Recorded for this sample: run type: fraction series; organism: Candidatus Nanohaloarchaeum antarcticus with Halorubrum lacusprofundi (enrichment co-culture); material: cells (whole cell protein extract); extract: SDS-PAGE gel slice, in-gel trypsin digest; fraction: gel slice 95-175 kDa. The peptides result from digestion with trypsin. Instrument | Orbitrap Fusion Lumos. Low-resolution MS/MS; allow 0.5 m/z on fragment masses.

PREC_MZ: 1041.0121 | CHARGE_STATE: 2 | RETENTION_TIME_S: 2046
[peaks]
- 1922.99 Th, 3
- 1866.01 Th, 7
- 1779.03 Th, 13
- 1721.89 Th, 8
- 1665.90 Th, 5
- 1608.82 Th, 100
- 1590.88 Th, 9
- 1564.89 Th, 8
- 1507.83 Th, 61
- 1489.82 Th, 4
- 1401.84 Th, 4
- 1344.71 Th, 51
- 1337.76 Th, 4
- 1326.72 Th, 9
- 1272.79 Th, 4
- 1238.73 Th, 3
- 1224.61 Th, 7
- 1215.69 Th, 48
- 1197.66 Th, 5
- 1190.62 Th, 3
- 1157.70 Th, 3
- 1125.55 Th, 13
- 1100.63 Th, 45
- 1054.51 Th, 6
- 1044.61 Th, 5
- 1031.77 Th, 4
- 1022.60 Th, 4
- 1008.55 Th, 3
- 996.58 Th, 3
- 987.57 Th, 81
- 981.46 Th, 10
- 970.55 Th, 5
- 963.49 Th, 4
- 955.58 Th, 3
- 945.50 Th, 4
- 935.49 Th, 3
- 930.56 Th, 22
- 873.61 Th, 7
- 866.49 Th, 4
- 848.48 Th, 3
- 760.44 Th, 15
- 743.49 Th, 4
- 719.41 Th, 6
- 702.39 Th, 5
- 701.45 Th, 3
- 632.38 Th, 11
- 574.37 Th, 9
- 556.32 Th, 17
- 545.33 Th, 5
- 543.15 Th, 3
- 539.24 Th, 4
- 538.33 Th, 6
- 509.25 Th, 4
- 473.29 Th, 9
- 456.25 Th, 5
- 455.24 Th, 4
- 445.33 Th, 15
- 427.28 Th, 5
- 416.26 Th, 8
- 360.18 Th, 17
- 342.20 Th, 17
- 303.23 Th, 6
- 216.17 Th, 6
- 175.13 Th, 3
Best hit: [+57.0215]-TGSGITYEDIGGLQSEIQR
Certainty: 40%
Precursor neutral mass: 2080.010 Da
Peak annotations: 175.13 is y1 | 416.26 is y3 | 545.33 is y4 | 632.38 is y5 | 760.44 is y6 | 873.61 is y7 | 930.56 is y8 | 987.57 is y9 | 1100.63 is y10 | 1215.69 is y11 | 1344.71 is y12 | 1507.83 is y13 | 1608.82 is y14 | 1721.89 is y15 | 1779.03 is y16 | 1866.01 is y17 | 1922.99 is y18 | 216.17 is b2 | 360.18 is b4 | 473.29 is b5 | 574.37 is b6 | 866.49 is b8 | 981.46 is b9 | 1665.90 is b16 | 743.49 is y6-17 | 970.55 is y9-17 | 1197.66 is y11-18 | 1326.72 is y12-18 | 1489.82 is y13-18 | 1590.88 is y14-18 | 342.20 is b4-18 | 455.24 is b5-18 | 456.25 is b5-17 | 556.32 is b6-18 | 719.41 is b7-18 | 848.48 is b8-18 | 963.49 is b9-18 | 1190.62 is b12-18 | 445.33 is a5